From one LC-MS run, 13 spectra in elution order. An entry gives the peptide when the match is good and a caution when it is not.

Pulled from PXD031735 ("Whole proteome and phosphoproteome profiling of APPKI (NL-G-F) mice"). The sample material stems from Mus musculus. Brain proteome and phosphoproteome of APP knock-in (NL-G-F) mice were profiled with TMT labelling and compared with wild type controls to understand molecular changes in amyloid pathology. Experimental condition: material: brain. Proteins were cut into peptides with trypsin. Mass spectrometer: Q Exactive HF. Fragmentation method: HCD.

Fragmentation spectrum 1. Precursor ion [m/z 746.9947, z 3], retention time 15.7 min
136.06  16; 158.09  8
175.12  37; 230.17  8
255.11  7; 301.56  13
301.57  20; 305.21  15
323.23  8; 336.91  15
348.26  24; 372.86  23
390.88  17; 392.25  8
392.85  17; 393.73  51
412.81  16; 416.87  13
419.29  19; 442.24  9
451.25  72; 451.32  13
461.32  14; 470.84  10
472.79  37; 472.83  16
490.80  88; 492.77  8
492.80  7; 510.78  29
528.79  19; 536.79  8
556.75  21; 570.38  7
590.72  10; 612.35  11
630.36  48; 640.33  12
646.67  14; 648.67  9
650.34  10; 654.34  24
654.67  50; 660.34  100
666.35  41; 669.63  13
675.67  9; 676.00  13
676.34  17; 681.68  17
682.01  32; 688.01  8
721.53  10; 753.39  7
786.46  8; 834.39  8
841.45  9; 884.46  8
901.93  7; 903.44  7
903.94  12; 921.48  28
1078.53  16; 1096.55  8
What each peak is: 158.09: y1-NH3 | 175.12: y1 | 305.21: cleaved tag | 393.73: y7^2 | 442.24: y8-H2O^2 | 451.25: y8^2 | 461.32: b1 | 570.38: a2 | 612.35: y6-H2O | 630.36: y6 | 786.46: y7 | 834.39: b4-H3PO4 | 884.46: y8-NH3
Assignment: [TMTpro]-RHS[Phospho]S[Phospho]GSM[Oxidation]DDRPSISAR [speculative, 35%]; alternatively [TMTpro]-RHSS[Phospho]GS[Phospho]M[Oxidation]DDRPSISAR [speculative, 30%]; alternatively [TMTpro]-RHS[Phospho]SGS[Phospho]M[Oxidation]DDRPSISAR [speculative, 25%]

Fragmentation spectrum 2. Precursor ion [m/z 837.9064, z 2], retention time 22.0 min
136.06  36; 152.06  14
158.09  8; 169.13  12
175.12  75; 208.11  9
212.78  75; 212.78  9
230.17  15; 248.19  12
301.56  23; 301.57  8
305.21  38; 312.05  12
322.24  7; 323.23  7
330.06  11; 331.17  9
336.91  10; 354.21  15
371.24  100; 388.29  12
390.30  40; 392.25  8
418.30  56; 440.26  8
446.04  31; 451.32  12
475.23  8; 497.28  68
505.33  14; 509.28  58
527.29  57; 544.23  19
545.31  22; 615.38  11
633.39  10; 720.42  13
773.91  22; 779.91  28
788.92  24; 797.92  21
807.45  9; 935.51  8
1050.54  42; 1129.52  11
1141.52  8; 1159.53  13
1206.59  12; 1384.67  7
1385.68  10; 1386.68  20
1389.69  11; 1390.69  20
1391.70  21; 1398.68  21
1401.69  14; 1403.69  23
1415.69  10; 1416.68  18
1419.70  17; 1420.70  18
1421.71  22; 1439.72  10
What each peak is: 158.09: y1-NH3 | 175.12: y1 | 305.21: cleaved tag | 354.21: y3-NH3 | 371.24: y3 | 390.30: a1 | 418.30: b1 | 440.26: y4-H3PO4 | 505.33: b2 | 527.29: y5-H3PO4 | 615.38: b3-H2O | 633.39: b3 | 720.42: b4 | 788.92: precursor-H3PO4^2 | 807.45: b5 | 935.51: b6 | 1050.54: b7 | 1159.53: y11-H3PO4 | 1206.59: b9-H3PO4
Assignment: [TMTpro]-LSQSSQDSS[Phospho]PVR [firm, 98%]

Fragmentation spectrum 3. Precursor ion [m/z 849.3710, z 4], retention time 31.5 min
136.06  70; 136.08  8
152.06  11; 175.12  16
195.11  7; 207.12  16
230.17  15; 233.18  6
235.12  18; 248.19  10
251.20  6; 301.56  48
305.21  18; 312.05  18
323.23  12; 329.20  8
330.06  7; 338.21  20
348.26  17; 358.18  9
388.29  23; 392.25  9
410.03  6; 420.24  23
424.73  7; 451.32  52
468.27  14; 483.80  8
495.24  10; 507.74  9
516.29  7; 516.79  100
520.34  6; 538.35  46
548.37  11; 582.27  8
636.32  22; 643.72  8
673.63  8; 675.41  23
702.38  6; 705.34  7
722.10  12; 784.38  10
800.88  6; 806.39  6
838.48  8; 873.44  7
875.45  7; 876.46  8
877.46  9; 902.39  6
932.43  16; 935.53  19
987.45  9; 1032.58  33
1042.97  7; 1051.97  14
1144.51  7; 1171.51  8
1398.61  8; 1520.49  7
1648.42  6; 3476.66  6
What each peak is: 136.08: imm Y | 195.11: internal-PP | 207.12: internal-PH-CO | 235.12: internal-PH | 305.21: cleaved tag | 329.20: y3-H2O^2 | 338.21: y3^2 | 358.18: internal-PPY | 392.25: a1 | 420.24: b1 | 451.32: y1 | 468.27: y5^2 | 495.24: internal-PPYH | 516.79: y6^2 | 520.34: y2-H2O | 538.35: y2 | 582.27: internal-PPYHS | 636.32: b3 | 675.41: y3 | 705.34: b4-H2O | 806.39: b5-H2O | 838.48: y4 | 932.43: y13^2 | 935.53: y5 | 1032.58: y6
Assignment: [TMTpro]-DTDSTGS[Phospho]PDRDGM[Oxidation]PS[Phospho]PHEPPYHSK[TMTpro] [speculative, 35%]; alternatively [TMTpro]-DTDS[Phospho]TGSPDRDGM[Oxidation]PS[Phospho]PHEPPYHSK[TMTpro] [speculative, 30%]; alternatively [TMTpro]-DTDST[Phospho]GSPDRDGM[Oxidation]PS[Phospho]PHEPPYHSK[TMTpro] [speculative, 10%]; alternatively [TMTpro]-DTDS[Phospho]TGS[Phospho]PDRDGM[Oxidation]PSPHEPPYHSK[TMTpro] [speculative, 10%]; alternatively something else [speculative, 15%]

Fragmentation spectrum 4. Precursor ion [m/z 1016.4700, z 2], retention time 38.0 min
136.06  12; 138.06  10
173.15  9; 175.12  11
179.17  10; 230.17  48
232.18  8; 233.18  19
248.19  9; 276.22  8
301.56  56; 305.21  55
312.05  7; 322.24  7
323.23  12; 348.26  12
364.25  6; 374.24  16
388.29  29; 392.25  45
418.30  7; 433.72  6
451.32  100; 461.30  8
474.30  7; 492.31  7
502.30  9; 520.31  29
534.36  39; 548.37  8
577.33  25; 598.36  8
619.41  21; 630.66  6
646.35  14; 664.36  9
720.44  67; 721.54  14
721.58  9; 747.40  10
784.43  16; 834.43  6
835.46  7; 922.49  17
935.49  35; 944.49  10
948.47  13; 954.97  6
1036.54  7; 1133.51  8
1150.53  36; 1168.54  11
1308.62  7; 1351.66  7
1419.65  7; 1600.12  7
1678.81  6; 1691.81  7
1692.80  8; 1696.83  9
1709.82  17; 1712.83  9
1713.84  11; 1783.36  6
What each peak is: 305.21: cleaved tag | 364.25: a1 | 392.25: b1 | 451.32: y1 | 492.31: a2 | 502.30: b2-H2O | 520.31: b2 | 534.36: y2-CH4SO | 577.33: b3 | 598.36: y2 | 646.35: b4-H2O | 664.36: b4 | 720.44: y3-CH4SO | 747.40: b5-H2O | 784.43: y3 | 834.43: b6-H3PO4 | 835.46: y4-CH4SO | 922.49: y5-CH4SO | 948.47: b7-H3PO4 | 1036.54: y6-CH4SO | 1150.53: b9-H3PO4
Assignment: [TMTpro]-SQGSTS[Phospho]NSDWM[Oxidation]K[TMTpro] [tentative, 45%]; alternatively [TMTpro]-SQGST[Phospho]SNSDWM[Oxidation]K[TMTpro] [speculative, 35%]; alternatively [TMTpro]-SQGSTSNS[Phospho]DWM[Oxidation]K[TMTpro] [speculative, 15%]

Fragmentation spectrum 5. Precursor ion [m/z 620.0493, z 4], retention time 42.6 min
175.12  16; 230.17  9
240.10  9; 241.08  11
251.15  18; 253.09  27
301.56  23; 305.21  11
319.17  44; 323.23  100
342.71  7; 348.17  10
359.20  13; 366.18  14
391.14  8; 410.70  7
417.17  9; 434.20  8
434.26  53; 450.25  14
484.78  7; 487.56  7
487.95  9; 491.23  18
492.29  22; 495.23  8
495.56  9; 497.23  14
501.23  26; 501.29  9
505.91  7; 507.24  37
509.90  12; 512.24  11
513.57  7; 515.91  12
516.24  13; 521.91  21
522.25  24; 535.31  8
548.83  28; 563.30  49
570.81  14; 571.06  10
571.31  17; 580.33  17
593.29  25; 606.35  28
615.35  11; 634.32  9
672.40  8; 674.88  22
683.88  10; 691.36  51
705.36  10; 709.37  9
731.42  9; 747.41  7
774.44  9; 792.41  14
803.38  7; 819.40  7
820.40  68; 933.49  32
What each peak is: 305.21: cleaved tag | 366.18: internal-LHD | 434.26: b1 | 535.31: a2 | 563.30: b2 | 593.29: b7^2 | 691.36: b3 | 792.41: a4 | 803.38: b4-NH3 | 820.40: b4 | 933.49: b5
Assignment: [TMTpro]-EEQELHDIHS[Phospho]T[Phospho]RSK[TMTpro] [tentative, 55%]; alternatively [TMTpro]-EEQELHDIHS[Phospho]TRS[Phospho]K[TMTpro] [speculative, 20%]; alternatively [TMTpro]-EEQELHDIHST[Phospho]RS[Phospho]K[TMTpro] [speculative, 15%]

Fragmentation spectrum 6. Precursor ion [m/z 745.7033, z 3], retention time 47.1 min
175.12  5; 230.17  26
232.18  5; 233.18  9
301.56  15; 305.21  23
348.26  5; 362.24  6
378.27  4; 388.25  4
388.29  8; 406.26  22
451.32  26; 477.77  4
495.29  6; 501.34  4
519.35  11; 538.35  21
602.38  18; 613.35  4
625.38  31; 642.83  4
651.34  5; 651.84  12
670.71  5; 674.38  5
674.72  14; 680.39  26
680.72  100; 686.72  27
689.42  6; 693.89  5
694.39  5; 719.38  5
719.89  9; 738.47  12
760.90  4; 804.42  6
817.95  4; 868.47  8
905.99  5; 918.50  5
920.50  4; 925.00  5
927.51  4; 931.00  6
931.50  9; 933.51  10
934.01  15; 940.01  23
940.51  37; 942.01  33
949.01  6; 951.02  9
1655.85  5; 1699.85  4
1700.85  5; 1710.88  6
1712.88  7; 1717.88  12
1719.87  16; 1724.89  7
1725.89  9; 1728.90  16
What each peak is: 305.21: cleaved tag | 378.27: a1 | 406.26: b1 | 451.32: y1 | 495.29: b7-H3PO4^2 | 501.34: b2-H2O | 519.35: b2 | 538.35: y2 | 602.38: b3-H3PO4 | 625.38: y3 | 689.42: b4-H3PO4 | 719.38: y11-H3PO4^2 | 719.89: y11-H3PO4^2 M+1 | 738.47: y4
Assignment: [TMTpro]-TLT[Phospho]SGSRES[Phospho]NISSK[TMTpro] [good, 85%]; alternatively [TMTpro]-TLT[Phospho]SGS[Phospho]RESNISSK[TMTpro] [speculative, 10%]

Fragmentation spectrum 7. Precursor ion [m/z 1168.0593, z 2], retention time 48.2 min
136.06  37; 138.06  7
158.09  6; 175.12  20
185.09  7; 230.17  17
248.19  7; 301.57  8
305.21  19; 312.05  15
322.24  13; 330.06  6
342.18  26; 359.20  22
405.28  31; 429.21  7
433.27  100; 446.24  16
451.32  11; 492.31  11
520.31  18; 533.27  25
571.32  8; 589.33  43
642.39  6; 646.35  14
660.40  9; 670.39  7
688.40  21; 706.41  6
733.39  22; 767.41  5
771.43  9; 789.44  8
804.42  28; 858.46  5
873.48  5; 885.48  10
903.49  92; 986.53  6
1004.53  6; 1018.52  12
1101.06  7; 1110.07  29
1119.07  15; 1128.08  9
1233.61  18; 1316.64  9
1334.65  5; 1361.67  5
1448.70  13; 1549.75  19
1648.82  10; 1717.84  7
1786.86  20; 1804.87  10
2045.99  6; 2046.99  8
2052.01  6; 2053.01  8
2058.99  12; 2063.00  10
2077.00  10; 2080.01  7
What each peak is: 158.09: y1-NH3 | 175.12: y1 | 185.09: internal-SP | 305.21: cleaved tag | 342.18: y3-NH3 | 359.20: y3 | 405.28: a1 | 429.21: y4-NH3 | 433.27: b1 | 446.24: y4 | 492.31: a2 | 520.31: b2 | 533.27: y5 | 589.33: b3-H3PO4 | 646.35: y6 | 688.40: b4-H3PO4 | 733.39: y7 | 789.44: b5-H3PO4 | 804.42: y8 | 885.48: y9-H2O | 903.49: y9 | 1004.53: b7-H3PO4 | 1018.52: y10 | 1119.07: precursor-H3PO4^2 | 1233.61: y12 | 1334.65: b10-H3PO4 | 1361.67: y13 | 1448.70: y14 | 1549.75: y15 | 1648.82: y16 | 1717.84: y17-H3PO4 | 1804.87: y18-H3PO4
Assignment: [TMTpro]-QSS[Phospho]VTSQSQDVASLSSPSR [good, 95%]

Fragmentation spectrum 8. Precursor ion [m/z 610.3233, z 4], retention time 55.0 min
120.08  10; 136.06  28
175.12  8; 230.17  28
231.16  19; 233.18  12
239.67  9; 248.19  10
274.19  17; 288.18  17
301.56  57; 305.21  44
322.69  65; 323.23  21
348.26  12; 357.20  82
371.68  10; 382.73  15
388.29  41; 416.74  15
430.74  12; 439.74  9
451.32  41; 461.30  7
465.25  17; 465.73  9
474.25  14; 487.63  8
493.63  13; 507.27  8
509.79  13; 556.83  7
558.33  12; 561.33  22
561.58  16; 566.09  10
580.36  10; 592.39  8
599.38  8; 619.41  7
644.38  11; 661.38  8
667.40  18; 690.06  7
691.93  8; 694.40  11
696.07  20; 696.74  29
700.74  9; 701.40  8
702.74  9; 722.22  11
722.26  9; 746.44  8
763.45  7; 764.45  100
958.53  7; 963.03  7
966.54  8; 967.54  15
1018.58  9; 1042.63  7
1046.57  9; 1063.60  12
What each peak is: 120.08: imm F | 231.16: b1^2 | 288.18: b2^2 | 305.21: cleaved tag | 322.69: b3-H3PO4^2 | 371.68: b3^2 | 382.73: y4^2 | 439.74: b5-H3PO4^2 | 451.32: y1 | 558.33: b2-NH3 | 580.36: y2 | 644.38: b3-H3PO4 | 667.40: y3 | 746.44: y4-H2O | 764.45: y4
Assignment: [TMTpro]-RNS[Phospho]SFS[Phospho]VK[TMTpro]PSEK[TMTpro] [fair, 70%]; alternatively [TMTpro]-RNS[Phospho]S[Phospho]FSVK[TMTpro]PSEK[TMTpro] [speculative, 25%]

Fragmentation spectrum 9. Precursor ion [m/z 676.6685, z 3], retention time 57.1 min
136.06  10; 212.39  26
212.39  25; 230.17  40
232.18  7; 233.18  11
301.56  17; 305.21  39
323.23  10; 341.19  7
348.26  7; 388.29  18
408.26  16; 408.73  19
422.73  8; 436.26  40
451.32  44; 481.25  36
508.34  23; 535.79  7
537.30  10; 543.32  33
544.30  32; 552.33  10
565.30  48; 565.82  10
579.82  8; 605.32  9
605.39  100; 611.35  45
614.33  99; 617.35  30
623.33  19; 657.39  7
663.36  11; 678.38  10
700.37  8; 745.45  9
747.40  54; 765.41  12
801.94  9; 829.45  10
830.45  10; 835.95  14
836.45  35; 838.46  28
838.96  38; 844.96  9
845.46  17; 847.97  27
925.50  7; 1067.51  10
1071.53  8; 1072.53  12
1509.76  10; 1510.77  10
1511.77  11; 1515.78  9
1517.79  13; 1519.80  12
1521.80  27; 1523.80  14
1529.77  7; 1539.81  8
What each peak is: 305.21: cleaved tag | 341.19: internal-PSR | 408.26: a1 | 436.26: b1 | 451.32: y1 | 508.34: y2 | 537.30: a2 | 543.32: y8-H3PO4^2 | 544.30: b7-H3PO4^2 | 565.30: b2 | 579.82: b8-H3PO4^2 | 605.39: y3 | 678.38: b3 | 745.45: y5-H3PO4 | 747.40: b4-H3PO4
Assignment: [TMTpro]-MELS[Phospho]PSRAS[Phospho]PGK[TMTpro] [good, 95%]

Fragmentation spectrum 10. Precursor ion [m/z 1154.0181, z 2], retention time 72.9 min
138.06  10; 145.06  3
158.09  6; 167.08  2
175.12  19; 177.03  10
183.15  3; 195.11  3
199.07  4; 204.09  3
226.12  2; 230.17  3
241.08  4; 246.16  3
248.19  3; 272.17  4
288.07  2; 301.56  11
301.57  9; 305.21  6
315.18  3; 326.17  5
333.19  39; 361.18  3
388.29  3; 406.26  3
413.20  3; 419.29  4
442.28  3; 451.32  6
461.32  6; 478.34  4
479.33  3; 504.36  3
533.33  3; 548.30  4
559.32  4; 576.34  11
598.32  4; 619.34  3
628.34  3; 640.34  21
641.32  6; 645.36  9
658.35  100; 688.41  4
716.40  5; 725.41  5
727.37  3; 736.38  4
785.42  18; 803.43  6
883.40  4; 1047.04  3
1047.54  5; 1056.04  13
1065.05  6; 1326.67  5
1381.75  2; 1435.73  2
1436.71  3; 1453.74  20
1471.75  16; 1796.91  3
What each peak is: 145.06: internal-SG | 158.09: y1-NH3 | 175.12: y1 | 226.12: internal-PGA | 246.16: y2 | 305.21: cleaved tag | 315.18: y3-H2O | 326.17: internal-LDP | 333.19: y3 | 413.20: internal-PLDS | 461.32: b1 | 559.32: b2-NH3 | 576.34: b2 | 640.34: y6-H2O | 641.32: y6-NH3 | 645.36: b3-H3PO4 | 658.35: y6 | 716.40: b4-H3PO4 | 883.40: b5-H3PO4 | 1326.67: y14
Assignment: [TMTpro]-RDS[Phospho]AS[Phospho]PGAASGLDPLDSAR [fair, 80%]; alternatively [TMTpro]-RDS[Phospho]ASPGAAS[Phospho]GLDPLDSAR [speculative, 15%]

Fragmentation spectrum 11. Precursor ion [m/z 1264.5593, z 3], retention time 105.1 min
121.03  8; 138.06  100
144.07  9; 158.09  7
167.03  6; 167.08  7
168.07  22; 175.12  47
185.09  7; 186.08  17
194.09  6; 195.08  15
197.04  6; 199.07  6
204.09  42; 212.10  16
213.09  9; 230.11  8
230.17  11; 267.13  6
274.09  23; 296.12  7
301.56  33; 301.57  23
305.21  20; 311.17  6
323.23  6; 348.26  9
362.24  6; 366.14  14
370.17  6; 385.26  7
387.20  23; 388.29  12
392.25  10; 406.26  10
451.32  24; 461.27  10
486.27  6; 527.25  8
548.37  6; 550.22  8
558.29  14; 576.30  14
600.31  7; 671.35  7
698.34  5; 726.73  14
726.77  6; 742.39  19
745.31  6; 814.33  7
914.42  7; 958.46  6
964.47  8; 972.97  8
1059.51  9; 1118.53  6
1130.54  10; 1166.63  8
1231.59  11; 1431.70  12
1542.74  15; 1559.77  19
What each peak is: 158.09: y1-NH3 | 175.12: y1 | 305.21: cleaved tag | 311.17: internal-NVP | 370.17: y3-NH3 | 387.20: y3 | 392.25: b1 | 461.27: b2-H3PO4 | 486.27: y4 | 576.30: b3-H3PO4 | 600.31: y5 | 671.35: y6 | 742.39: y7 | 745.31: b4 | 814.33: b5-H3PO4 | 958.46: y9 | 1059.51: y10 | 1130.54: y11 | 1231.59: y12 | 1431.70: y14 | 1542.74: y15-NH3 | 1559.77: y15
Assignment: [TMTpro]-SS[Phospho]DAS[Phospho]SESVQTVSQM[Oxidation]EVQSLTATSEAANVPDR [tentative, 45%]; alternatively [TMTpro]-SS[Phospho]DASS[Phospho]ESVQTVSQM[Oxidation]EVQSLTATSEAANVPDR [speculative, 15%]; alternatively [TMTpro]-SS[Phospho]DASSES[Phospho]VQTVSQM[Oxidation]EVQSLTATSEAANVPDR [speculative, 15%]; alternatively [TMTpro]-SS[Phospho]DASSESVQTVS[Phospho]QM[Oxidation]EVQSLTATSEAANVPDR [speculative, 10%]

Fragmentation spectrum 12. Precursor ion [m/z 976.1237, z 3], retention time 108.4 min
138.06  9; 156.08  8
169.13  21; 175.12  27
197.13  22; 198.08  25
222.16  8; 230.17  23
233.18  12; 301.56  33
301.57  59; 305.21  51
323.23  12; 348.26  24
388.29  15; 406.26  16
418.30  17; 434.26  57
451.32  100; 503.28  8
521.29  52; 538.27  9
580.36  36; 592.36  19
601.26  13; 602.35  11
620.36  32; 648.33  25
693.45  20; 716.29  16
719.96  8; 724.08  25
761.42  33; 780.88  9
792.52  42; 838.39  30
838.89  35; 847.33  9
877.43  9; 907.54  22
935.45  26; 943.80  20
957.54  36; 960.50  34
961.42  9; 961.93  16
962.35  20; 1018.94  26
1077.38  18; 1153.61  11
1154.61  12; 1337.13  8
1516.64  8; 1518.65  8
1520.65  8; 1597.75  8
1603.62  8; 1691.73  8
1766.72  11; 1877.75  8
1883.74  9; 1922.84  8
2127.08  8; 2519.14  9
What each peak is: 305.21: cleaved tag | 406.26: a1 | 434.26: b1 | 451.32: y1 | 503.28: b2-H2O | 521.29: b2 | 580.36: y2 | 592.36: a3 | 602.35: b3-H2O | 620.36: b3 | 693.45: y3 | 780.88: b12-H3PO4^2 | 792.52: y4 | 838.39: b13-H3PO4^2 | 838.89: b13-H3PO4^2 M+1 | 877.43: y12^2 | 907.54: y5 | 960.50: b7-H3PO4 | 961.42: b15-H3PO4^2 | 961.93: b15-H3PO4^2 M+1 | 1018.94: b16-H3PO4^2 | 1153.61: y7 | 1154.61: y7 M+1
Assignment: [TMTpro]-ESVVS[Phospho]GDDRAEEDMDDVLEK[TMTpro] [firm, 98%]

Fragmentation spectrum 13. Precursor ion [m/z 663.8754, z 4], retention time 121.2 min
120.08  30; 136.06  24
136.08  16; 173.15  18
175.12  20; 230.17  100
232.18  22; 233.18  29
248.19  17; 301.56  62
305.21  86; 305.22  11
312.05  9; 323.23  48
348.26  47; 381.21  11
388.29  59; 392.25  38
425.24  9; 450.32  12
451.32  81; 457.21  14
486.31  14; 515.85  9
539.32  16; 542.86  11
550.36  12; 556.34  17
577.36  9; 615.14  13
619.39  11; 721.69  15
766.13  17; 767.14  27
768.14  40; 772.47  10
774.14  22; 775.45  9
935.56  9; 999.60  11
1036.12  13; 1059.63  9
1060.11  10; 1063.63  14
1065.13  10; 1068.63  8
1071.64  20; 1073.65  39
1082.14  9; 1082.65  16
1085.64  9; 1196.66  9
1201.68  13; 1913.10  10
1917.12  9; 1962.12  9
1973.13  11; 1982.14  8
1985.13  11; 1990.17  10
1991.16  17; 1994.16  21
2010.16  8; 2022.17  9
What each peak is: 120.08: imm F | 305.21: cleaved tag | 392.25: b1 | 451.32: y1 | 486.31: b3^2 | 515.85: y3^2 | 539.32: b2 | 542.86: b4^2 | 550.36: y4-H3PO4^2 | 577.36: b5-H3PO4^2 | 1082.14: y10-H3PO4^2 | 1082.65: y10-H3PO4^2 M+1
Assignment: [TMTpro]-SFK[TMTpro]LS[Phospho]GFS[Phospho]FK[TMTpro]K[TMTpro] [firm, 99%]